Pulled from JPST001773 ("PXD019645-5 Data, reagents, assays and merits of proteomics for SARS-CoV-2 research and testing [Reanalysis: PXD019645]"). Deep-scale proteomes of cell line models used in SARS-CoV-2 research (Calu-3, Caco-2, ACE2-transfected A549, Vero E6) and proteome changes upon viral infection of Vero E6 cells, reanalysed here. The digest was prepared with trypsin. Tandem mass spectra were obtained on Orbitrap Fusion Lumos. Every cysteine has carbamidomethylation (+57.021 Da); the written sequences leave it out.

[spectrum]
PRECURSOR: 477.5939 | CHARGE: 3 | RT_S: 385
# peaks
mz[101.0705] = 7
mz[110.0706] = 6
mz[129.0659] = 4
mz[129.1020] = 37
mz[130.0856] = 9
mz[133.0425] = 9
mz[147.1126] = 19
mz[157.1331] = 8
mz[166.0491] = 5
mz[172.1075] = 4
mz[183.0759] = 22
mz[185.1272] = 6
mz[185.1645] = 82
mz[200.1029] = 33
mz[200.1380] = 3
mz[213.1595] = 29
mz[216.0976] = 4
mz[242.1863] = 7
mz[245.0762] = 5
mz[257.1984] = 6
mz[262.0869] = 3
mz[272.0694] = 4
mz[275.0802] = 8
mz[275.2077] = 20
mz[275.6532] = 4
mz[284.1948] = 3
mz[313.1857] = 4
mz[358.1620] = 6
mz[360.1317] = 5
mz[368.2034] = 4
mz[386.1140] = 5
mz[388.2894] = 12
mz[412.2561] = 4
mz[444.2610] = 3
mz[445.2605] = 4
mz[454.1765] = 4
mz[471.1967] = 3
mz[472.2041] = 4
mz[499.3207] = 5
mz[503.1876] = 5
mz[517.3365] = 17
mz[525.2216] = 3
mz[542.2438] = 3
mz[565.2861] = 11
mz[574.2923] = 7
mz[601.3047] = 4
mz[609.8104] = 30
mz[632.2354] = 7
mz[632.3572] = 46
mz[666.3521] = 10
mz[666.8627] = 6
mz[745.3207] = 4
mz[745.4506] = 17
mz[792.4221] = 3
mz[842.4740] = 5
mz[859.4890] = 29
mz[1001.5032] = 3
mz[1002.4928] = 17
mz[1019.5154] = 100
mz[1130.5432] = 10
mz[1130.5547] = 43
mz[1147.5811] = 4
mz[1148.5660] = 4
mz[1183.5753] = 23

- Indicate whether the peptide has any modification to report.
  No.

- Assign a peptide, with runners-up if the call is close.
  VLAQCNIDELKK, 0.99

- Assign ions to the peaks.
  {"1019.5154": "y8", "185.1645": "a2", "632.3572": "y5", "1130.5547": "y9-NH3", "129.1020": "y1-H2O", "200.1029": "internal AQ", "609.8104": "y10++", "859.4890": "y7", "213.1595": "b2", "275.2077": "y2", "147.1126": "y1", "1002.4928": "y8-NH3", "745.4506": "y6", "517.3365": "y4", "388.2894": "y3", "565.2861": "y9-H2O++", "666.3521": "y11++", "130.0856": "y1-NH3", "133.0425": "immonium C(cam)", "275.0802": "internal CN", "157.1331": "internal LA-CO", "574.2923": "y9++", "242.1863": "internal LK", "101.0705": "immonium Q", "358.1620": "internal IDE", "257.1984": "y2-H2O", "185.1272": "internal LA", "503.1876": "internal CNID", "499.3207": "y4-H2O", "360.1317": "internal AQC", "842.4740": "y7-NH3", "245.0762": "internal DE", "313.1857": "internal LAQ", "412.2561": "b4", "472.2041": "internal NIDE", "1147.5811": "y9", "601.3047": "y10-NH3++", "172.1075": "internal AQ-CO", "284.1948": "b3", "1001.5032": "y8-H2O"}

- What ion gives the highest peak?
  m/z 1019.5154 is labelled y8, which refers to the last 8 residues (CNIDELKK), charge 1+.

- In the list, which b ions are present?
  b2, b3 and b4.